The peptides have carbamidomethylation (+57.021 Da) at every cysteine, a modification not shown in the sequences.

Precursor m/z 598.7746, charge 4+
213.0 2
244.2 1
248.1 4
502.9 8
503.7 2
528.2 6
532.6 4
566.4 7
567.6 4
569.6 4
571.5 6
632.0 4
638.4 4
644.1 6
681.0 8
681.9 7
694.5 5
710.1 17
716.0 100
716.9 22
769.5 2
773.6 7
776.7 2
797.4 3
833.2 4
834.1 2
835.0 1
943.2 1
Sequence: SCSQAGHAGSSSSPSPGPPM(+15.99)KHPK
Confidence in the match: moderate, 70%
Next best: SCSQAGHAGSSSSPSP(+15.99)GPPMKHPK (very weak, 15%); other (very weak, 15%)
Precursor neutral mass: 2391.069 Da
Marked peaks (top candidate): y2 (244.2) | b2 (248.1) | y9^2 (502.9) | y20^3 (644.1) | y21-H2O^3 or y21-NH3^3 (681.0) | y22^3 (716.0) | y16^2 (797.4) | y17^2 (833.2) | b10 (943.2)

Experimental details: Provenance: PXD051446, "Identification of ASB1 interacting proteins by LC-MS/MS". The sample comes from Mus musculus. Recorded for this sample: material: testis; treatment: anti-ASB1 immunoprecipitation; extract: immunoprecipitate, in-gel tryptic digest. Proteins were proteolysed with trypsin. Recorded on LTQ Orbitrap Velos. Low-resolution MS/MS; allow 0.5 m/z on fragment masses.